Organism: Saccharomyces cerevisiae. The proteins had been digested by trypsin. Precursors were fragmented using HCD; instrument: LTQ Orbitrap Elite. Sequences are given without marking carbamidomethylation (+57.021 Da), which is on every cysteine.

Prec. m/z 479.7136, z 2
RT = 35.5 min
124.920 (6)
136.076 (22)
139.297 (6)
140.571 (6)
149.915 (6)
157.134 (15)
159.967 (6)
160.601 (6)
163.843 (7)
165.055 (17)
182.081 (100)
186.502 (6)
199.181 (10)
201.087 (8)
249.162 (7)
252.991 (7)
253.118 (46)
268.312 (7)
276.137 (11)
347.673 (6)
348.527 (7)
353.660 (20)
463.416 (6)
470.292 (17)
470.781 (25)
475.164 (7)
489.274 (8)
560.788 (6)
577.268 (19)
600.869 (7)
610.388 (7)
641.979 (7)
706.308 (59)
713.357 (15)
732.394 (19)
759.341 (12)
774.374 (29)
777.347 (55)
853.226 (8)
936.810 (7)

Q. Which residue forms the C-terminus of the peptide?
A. Y (tyrosine).

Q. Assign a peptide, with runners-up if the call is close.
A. M[Oxidation]KETAEAY
Probability correct: 0.95

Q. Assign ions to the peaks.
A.
immonium Y	136.076
y1+	182.081
AE internal	201.087
y2+	253.118
b2+	276.137
b6++	353.660
b5+	577.268
b6+	706.308
b7-H2O+	759.341
b7+	777.347